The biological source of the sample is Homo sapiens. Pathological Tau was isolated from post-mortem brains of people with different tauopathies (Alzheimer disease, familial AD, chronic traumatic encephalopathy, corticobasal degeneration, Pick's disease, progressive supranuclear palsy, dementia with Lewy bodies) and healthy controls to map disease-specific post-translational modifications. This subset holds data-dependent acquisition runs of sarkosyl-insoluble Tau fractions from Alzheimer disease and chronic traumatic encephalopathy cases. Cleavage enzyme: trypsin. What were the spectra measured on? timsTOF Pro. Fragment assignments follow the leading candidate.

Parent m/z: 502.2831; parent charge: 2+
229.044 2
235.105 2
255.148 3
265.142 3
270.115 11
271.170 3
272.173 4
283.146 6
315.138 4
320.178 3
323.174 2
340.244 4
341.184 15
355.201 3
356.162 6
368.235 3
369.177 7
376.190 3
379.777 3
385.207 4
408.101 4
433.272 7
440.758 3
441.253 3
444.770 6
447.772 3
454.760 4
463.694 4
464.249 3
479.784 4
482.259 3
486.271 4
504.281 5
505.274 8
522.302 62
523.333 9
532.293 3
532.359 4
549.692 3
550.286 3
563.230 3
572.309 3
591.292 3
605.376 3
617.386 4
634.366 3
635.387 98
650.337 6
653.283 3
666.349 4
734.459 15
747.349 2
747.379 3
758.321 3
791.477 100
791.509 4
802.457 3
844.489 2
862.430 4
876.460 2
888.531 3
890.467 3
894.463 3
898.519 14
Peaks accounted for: 522.302 = y4, 635.387 = y5 +L, 734.459 = y6 +V, 791.477 = y7 +G, 888.531 = y8 +P, 444.770 = y8++, 369.177 = b4, 482.259 = b5 +L, 505.274 = y4-NH3, 464.249 = b5-H2O, 341.184 = a4
Interpretation: DPGVLSFLR (99%)
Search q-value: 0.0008
Source protein: Telomerase protein component 1 (TEP1, Q99973)
Protein positions: 2432-2440
Protein's organism: Homo sapiens